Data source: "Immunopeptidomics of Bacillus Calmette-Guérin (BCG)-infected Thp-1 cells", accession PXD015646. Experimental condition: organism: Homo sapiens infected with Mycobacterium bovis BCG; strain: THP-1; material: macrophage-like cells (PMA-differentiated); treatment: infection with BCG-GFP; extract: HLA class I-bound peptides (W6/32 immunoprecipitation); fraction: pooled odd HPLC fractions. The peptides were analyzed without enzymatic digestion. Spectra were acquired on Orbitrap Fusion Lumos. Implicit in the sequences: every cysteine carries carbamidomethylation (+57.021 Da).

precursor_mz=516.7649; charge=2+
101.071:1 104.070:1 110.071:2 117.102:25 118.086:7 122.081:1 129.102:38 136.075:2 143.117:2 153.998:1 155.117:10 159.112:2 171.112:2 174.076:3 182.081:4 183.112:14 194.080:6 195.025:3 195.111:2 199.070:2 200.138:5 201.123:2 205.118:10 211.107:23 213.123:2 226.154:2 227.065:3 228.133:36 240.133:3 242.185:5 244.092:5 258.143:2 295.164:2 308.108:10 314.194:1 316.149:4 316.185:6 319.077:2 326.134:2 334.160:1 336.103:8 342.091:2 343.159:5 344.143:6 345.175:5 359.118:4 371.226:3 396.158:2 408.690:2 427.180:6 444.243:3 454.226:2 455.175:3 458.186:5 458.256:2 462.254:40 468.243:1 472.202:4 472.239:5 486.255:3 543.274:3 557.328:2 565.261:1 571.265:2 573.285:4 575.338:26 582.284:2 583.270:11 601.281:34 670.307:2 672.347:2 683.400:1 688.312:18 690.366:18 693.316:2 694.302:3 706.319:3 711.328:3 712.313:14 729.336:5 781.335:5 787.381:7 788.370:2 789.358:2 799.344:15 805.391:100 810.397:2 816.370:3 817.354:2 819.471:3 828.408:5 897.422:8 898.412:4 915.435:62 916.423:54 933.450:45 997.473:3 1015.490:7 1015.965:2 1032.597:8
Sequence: VQDDIKESV
Probability: 99%
PTMs: none | Formula: C43H73N11O18 | Precursor mass error: +1.7 ppm | Share of listed intensity explained: 62% | Protein: Proteasome adapter and scaffold protein ECM29 (ECPAS, Q5VYK3) | Protein positions: 1212-1220
What each peak is:
101.071: imm. Q
118.086: y1
200.138: a2
205.118: y2
211.107: b2-NH3
228.133: b2
240.133: internal KE-H2O
242.185: internal IK
244.092: internal QD
258.143: internal KE
316.149: y3-H2O
326.134: b3-NH3
334.160: y3
343.159: b3
344.143: internal DDI
345.175: internal KES
359.118: internal QDD
371.226: internal IKE
444.243: y4-H2O
458.186: b4
458.256: internal IKES
462.254: y4
472.202: internal QDDI
472.239: internal DDIK
486.255: internal DIKE
543.274: a5
557.328: y5-H2O
571.265: b5
575.338: y5
672.347: y6-H2O
690.366: y6
787.381: y7-H2O
788.370: y7-NH3
805.391: y7
810.397: b7-H2O
828.408: b7
897.422: b8-H2O
898.412: b8-NH3
915.435: b8
916.423: y8-NH3
933.450: y8